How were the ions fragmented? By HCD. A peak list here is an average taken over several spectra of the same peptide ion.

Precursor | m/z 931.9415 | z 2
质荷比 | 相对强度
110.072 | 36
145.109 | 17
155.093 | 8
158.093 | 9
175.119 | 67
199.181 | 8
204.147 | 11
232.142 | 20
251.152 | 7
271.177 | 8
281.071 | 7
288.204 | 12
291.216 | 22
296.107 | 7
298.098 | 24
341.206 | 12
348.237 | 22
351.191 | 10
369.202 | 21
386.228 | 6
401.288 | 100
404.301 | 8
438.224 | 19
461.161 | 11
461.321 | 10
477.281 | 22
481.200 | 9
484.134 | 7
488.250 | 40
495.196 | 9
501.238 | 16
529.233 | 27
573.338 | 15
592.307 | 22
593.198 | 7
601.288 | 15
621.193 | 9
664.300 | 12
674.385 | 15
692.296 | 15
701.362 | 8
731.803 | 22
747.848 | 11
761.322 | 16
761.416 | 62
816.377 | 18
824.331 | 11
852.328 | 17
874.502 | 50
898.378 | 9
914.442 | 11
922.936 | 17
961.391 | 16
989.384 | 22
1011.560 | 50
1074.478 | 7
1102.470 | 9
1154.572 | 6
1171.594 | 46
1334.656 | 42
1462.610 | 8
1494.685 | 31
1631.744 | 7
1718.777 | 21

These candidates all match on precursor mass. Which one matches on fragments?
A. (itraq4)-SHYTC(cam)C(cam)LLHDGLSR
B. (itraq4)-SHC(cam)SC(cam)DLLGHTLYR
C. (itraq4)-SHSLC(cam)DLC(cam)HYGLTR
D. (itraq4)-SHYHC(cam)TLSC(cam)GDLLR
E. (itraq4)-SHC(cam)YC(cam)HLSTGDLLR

Candidate E: (itraq4)-SHC(cam)YC(cam)HLSTGDLLR.

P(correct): 99%
Peaks accounted for: immonium H 110.072; whole tag 145.109; y1-NH3 158.093; y1 175.119; a1 204.147; b1 232.142; int(HL) 251.152; y2-NH3 271.177; y2 288.204; int(HC(cam)) 298.098; a2 341.206; b2-H2O 351.191; b2 369.202; y3 401.288; int(HC(cam)Y) 461.161; int(C(cam)YC(cam)) 484.134; a3 501.238; b3 529.233; y5 573.338; int(HC(cam)YC(cam)) 621.193; a4 664.300; y6 674.385; b4 692.296; b11²⁺ 731.803; y12²⁺ 747.848; y7 761.416; y13²⁺ 816.377; a5 824.331; b5 852.328; y8 874.502; precursor-H2O²⁺ 922.936; a6 961.391; b6 989.384; y9 1011.560; a7 1074.478; b7 1102.470; y10-NH3 1154.572; y10 1171.594; y11 1334.656; b11 1462.610; y12 1494.685; y13 1631.744